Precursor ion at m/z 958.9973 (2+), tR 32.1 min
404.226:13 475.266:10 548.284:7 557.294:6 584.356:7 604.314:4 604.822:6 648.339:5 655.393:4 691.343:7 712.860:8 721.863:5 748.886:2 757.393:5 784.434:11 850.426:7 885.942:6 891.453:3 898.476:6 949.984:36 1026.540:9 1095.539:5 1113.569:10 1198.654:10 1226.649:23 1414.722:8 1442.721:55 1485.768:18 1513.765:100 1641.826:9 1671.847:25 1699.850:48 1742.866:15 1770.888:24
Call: RVSAGLAENQSLSEAWAK
Certainty: 99%
Chemical formula: C82H133N25O28
Monoisotopic mass: 1915.9752 Da
Mass error: +2.5 ppm
Explained intensity: 96%
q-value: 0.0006
Source protein: Photosystem II CP47 reaction center protein (psbB, P56777)
Identified fragments: [(404.226, "y3"), (475.266, "y4"), (604.314, "y5"), (691.343, "y6"), (891.453, "y8"), (584.356, "b6"), (655.393, "b7"), (784.434, "b8"), (898.476, "b9"), (1026.540, "b10"), (1113.569, "b11"), (557.294, "b11²⁺"), (1226.649, "b12"), (1442.721, "b14"), (721.863, "b14²⁺"), (1513.765, "b15"), (757.393, "b15²⁺"), (1699.850, "b16"), (850.426, "b16²⁺"), (1770.888, "b17"), (885.942, "b17²⁺"), (1742.866, "y17-H2O"), (1095.539, "b11-H2O"), (548.284, "b11-H2O²⁺"), (604.822, "b12-H2O²⁺"), (648.339, "b13-H2O²⁺"), (712.860, "b14-H2O²⁺"), (1198.654, "a12"), (1485.768, "a15"), (1671.847, "a16"), (949.984, "p-H2O²⁺")]

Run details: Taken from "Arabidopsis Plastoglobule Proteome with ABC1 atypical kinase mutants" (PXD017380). The sample analysed here came from Arabidopsis thaliana. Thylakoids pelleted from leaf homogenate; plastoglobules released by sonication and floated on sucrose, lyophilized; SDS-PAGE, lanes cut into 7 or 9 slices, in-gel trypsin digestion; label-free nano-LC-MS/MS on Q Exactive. The proteins had been digested by trypsin. The peptides were measured on Q Exactive.